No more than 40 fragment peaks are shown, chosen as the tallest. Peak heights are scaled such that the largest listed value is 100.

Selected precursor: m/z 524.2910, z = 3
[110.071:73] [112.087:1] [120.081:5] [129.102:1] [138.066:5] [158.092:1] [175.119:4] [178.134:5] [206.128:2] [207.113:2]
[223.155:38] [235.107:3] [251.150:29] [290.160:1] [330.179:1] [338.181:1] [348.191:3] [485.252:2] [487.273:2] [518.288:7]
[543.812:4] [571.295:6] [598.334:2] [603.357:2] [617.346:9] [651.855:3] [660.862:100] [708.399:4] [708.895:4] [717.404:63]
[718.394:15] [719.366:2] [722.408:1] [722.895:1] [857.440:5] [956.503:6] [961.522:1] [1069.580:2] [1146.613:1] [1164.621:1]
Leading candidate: HLSFIVRFPNQGR
Confidence: almost certain
Next best: none in contention
Mods: none; Chemical formula: C72H111N23O17; Intensity explained: 90%; Protein match: Ubiquitin carboxyl-terminal hydrolase 9X (Usp9x, P70398); Protein positions: 885-897; Neutral mass: 1569.851 Da
Marked peaks: Imm-H 110.071; Imm-R-NH3 112.087; Imm-F 120.081; y1-NH3 158.092; y1 175.119; internal SF-CO 207.113; a2 223.155; internal SF 235.107; b2 251.150; internal LSF-H2O 330.179; b3 338.181; internal LSF 348.191; b4 485.252; y8 2+ 487.273; parent-H2O 3+ 518.288; y9 2+ 543.812; y5 571.295; b5 598.334; y10 2+ 617.346; y11-H2O 2+ 651.855; y11 2+ 660.862; y12-H2O 2+ 708.399; y12-NH3 2+ 708.895; y12 2+ 717.404; y7-NH3 857.440; y8-NH3 956.503; y9-NH3 1069.580

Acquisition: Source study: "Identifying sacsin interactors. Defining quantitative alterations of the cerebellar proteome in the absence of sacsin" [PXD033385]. Species listed for the study: Homo sapiens and Mus musculus. Recorded for this sample: strain: C57BL/6; material: cerebellum; genotype: Sacs knockout; extract: whole tissue lysate (8 M urea); method: Orbitrap Exploris 480. The proteins underwent trypsin digestion. MS/MS fragmentation: HCD.